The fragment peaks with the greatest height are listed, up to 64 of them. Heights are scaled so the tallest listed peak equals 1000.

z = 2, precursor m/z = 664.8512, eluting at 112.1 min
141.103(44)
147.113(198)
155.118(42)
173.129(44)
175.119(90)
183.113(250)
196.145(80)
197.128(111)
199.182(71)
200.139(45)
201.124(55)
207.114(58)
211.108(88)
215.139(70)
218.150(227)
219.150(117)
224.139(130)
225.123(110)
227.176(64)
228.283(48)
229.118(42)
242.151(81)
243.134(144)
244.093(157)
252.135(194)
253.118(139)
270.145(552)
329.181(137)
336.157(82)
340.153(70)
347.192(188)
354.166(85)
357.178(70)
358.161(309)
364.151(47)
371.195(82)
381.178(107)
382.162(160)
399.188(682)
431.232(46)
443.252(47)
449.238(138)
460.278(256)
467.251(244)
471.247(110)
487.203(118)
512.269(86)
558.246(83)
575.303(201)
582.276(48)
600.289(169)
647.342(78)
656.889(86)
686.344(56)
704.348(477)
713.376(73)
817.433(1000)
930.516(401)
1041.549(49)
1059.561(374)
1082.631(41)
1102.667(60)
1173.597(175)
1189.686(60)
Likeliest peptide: [Acetyl]-INEIIEDLEAK
Estimated probability: 45%
What each peak is: y7 (817.433) | b3 (399.188) | b2 (270.145) | y6 (704.348) | y8 (930.516) | y9 (1059.561) | internal IED (358.161) | y4 (460.278) | y2 (218.150) | y5 (575.303) | y1 (147.113) | b2-H2O (252.135) | y3 (347.192) | y10 (1173.597) | b3-NH3 (382.162) | internal NE (244.093) | internal EI (243.134) | b2-NH3 (253.118) | y3-H2O (329.181) | internal EDLE (487.203) | internal IIED (471.247) | internal EI-H2O (225.123) | b3-H2O (381.178) | b4 (512.269) | a3 (371.195) | a2 (242.151) | internal II-CO (199.182) | internal IED-H2O (340.153) | internal NEI (357.178) | internal EI-CO (215.139) | internal II (227.176) | y6-H2O (686.344) | y2-NH3 (201.124) | y9-H2O (1041.549) | y4-NH3 (443.252) | y2-H2O (200.139) | internal DL (229.118)

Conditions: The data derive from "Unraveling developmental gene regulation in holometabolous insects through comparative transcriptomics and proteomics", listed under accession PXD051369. This sample is of Bombyx mori origin. Experimental condition: material: whole animal; time: pupa, day 3 post-pupation; stage: pupa. Peptides were generated by digestion with trypsin. Measured on Orbitrap Exploris 480 (HCD).